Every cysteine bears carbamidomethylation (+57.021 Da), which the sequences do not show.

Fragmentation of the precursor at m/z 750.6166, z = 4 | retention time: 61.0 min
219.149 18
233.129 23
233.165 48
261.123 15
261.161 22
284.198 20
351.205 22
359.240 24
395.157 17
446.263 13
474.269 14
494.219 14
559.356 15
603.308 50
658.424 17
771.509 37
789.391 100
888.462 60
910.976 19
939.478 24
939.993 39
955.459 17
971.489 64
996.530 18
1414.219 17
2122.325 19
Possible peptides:
  AIVFQEGPGSHPDQQPYIM(ox)VWEDLAR: 0.60
Observed mass: 2998.437 Da
Identified fragments: 359.240 is y3, 474.269 is y4, 603.308 is y5, 789.391 is y6, 888.462 is y7, 284.198 is b3

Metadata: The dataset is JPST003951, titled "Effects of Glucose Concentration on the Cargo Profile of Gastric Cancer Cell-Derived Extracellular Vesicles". The sample analysed here came from Mus musculus. EVs isolated from conditioned media of GAN-KP cells; proteins analysed by LC-MS/MS on a Q Exactive and searched against SwissProt Mus musculus. Experimental condition: strain: GAN-KP gastric cancer cells; material: extracellular vesicles from conditioned medium. The enzyme used for digestion was trypsin. For these measurements the instrument was Q Exactive.